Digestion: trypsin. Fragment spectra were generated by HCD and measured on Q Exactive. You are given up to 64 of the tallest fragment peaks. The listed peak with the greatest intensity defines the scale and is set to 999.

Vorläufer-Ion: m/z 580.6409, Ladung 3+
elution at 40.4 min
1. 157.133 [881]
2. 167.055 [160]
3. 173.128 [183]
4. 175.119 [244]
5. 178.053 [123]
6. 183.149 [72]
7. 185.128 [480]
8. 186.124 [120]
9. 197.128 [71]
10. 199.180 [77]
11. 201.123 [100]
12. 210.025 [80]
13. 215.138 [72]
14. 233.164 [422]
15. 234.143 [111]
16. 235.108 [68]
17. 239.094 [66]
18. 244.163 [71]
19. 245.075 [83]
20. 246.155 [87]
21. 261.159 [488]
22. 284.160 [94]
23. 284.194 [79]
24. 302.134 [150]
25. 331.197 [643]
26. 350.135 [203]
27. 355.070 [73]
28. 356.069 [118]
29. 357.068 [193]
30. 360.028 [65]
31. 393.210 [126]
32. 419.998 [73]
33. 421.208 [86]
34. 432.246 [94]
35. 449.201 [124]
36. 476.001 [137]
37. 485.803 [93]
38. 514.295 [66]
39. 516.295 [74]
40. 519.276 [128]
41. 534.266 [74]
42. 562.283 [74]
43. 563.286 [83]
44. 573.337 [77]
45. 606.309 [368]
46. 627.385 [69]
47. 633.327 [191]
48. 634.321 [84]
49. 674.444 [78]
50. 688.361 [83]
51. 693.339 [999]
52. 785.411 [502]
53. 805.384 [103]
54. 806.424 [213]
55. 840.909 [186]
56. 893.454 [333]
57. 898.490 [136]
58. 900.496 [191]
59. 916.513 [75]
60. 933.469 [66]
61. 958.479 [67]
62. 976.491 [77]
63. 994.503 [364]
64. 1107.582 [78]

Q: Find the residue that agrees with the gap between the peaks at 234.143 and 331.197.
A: The two peaks differ by 97.054; this matches proline (P), residue mass 97.053.

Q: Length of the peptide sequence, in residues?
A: 17 residues long.

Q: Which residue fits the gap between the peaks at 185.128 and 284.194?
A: Measured gap 99.066 versus residue mass 99.068: a match to valine (V).

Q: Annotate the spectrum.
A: y(7) at 693.34, a(2) at 157.13, y(3) at 331.20, int FI at 261.16, b(2) at 185.13, int FI-28 at 233.16, y(6) at 606.31, y(10) at 994.50, y(9) at 893.45, y(8) at 806.42, int SDF at 350.14, b(6) at 633.33, int SL-28 at 173.13, int VSD at 302.13, y(5) at 519.28, int VSDF at 449.20, y(2) at 234.14, int SL at 201.12, y(4) at 432.25, b(3) at 284.19, y(11) at 1107.58, y(10)-18 at 976.49, int IT at 215.14, int IT-18 at 197.13

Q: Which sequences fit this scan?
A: AIVSDFITSLSSSTPSK (confident, 99%)

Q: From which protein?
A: Protein PHOSPHATE-INDUCED 1 (PHI-1, O82161, Nicotiana tabacum), residues 66 to 82 (not unique: other genes encoding it, 6).

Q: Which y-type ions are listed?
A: y2, y3, y4, y5, y6, y7, y8, y9, y10 and y11.

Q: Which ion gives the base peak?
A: That peak, m/z 693.339, is y(7): the last 7 residues (SSSTPSK), charge 1+.